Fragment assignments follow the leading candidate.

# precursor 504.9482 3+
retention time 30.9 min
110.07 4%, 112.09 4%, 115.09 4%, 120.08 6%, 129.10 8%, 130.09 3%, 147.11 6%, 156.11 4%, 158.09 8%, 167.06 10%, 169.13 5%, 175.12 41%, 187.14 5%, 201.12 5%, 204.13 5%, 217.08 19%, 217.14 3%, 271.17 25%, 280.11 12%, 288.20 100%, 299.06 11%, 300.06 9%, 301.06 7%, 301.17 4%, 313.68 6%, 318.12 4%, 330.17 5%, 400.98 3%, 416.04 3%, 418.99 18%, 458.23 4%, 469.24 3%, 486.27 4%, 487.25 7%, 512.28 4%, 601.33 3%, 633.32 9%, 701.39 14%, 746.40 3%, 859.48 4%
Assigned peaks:
y1 147.11
y2 204.13
y7 633.32
y8 746.40
y9 859.48
b4 458.23
y1-H2O 129.10
y1-NH3 130.09
Peptide: TKNNPVLIGESGVGK (probable)
Modifications: none | Elemental formula: C65H113N19O22 | Precursor error: -5.3 ppm | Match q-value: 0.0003 | Stretches of unproven order: T1-N4, P5-V6, G9-V13

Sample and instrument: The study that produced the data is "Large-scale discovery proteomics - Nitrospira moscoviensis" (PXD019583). This one is from Nitrospira moscoviensis. Recorded for this sample: run type: fraction series; strain: M-1; genome: NZ_CP011801.1; material: cells; medium: NOB mineral salts medium with nitrite; setting: membrane bioreactor, steady state; extract: soluble protein fraction, high pH reversed-phase fractionated; fraction: high pH fraction 4. The proteins were cleaved with trypsin. Which instrument? Q Exactive.